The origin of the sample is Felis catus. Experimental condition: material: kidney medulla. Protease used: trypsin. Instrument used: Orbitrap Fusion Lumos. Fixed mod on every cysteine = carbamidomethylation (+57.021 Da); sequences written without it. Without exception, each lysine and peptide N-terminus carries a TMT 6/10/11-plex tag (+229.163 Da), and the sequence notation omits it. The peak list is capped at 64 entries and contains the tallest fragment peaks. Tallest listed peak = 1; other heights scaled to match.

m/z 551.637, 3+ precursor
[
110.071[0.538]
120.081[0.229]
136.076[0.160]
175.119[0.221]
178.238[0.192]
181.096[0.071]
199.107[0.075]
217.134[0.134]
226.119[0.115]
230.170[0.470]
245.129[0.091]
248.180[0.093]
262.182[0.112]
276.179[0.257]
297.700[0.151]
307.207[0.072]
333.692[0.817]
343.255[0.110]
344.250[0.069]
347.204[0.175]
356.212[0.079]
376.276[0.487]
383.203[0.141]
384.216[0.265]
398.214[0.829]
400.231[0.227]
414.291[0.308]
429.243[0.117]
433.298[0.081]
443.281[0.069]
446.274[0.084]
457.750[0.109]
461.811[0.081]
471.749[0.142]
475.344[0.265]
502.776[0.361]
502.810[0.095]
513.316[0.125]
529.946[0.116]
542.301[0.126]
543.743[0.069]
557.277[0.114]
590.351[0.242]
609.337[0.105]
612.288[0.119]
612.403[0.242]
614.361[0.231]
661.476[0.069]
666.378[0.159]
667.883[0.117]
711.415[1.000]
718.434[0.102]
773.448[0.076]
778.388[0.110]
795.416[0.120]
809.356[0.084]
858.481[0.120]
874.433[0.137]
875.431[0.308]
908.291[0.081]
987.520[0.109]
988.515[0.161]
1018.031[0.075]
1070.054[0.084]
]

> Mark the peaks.
175.119: y1 | 400.231: y3 | 513.316: y4 | 614.361: y5 | 711.415: y6 | 356.212: y6++ | 858.481: y7 | 987.520: y8 | 343.255: b1 | 414.291: b2 | 276.179: b3++ | 666.378: b4 | 333.692: b4++ | 795.416: b5 | 398.214: b5++ | 471.749: b6++ | 383.203: y3-NH3 | 347.204: y6-H2O++ | 181.096: internal-PT-H2O | 199.107: internal-PT | 217.134: internal-FP-CO | 226.119: internal-PQ | 245.129: internal-FP | 110.071: immonium H | 120.081: immonium F | 230.170: whole tag

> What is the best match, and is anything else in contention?
* LAHDEFPTLPQR [99%]

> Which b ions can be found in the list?
b1, b2, b3, b4, b5 and b6.

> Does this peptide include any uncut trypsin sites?
No missed cleavages.

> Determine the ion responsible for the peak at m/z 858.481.
What appears at m/z 858.481 is y7, namely the last 7 residues (FPTLPQR), charge 1+.

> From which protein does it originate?
Spectrin alpha, erythrocytic 1 (SPTA1, A0ABI7X200), residues 1053 to 1064.